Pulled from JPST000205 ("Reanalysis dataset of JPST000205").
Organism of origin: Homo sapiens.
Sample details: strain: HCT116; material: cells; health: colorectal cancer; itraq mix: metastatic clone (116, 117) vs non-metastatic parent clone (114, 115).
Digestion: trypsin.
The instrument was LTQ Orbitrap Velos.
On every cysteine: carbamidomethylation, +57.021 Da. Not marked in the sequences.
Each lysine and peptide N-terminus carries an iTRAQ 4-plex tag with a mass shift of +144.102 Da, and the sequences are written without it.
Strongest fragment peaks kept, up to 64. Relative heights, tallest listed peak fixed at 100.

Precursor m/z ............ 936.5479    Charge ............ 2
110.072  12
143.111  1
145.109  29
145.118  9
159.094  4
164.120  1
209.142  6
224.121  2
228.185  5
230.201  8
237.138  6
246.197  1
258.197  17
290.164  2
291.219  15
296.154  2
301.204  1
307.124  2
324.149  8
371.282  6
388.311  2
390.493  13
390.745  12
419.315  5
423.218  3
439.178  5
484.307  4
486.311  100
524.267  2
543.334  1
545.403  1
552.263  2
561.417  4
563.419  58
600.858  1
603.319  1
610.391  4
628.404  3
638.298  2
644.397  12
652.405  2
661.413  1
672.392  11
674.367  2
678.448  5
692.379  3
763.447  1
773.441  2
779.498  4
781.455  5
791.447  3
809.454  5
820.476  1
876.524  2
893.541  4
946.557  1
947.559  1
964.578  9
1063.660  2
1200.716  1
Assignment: ILDWHVANTDKK
Certainty: 90%
Mass error: +9.7 ppm
Matched intensity: 71%
Protein: Transaldolase (TALDO1, P37837)
Protein positions: 193-204
Observed mass: 1871.081 Da
Assignments: {"291.219": "y(1)", "563.419": "y(2)", "678.448": "y(3)", "779.498": "y(4)", "893.541": "y(5)", "964.578": "y(6)", "1200.716": "y(8)", "600.858": "y(8)²⁺", "258.197": "b(1)", "371.282": "b(2)", "486.311": "b(3)", "672.392": "b(4)", "809.454": "b(5)", "791.447": "b(11)²⁺", "947.559": "y(6)-NH3", "230.201": "a(1)", "644.397": "a(4)", "781.455": "a(5)", "209.142": "HV-CO internal", "237.138": "HV internal", "296.154": "WH-CO internal", "324.149": "WH internal", "423.218": "WHV internal", "439.178": "DWH internal", "552.263": "LDWH internal", "110.072": "immonium H", "159.094": "immonium W"}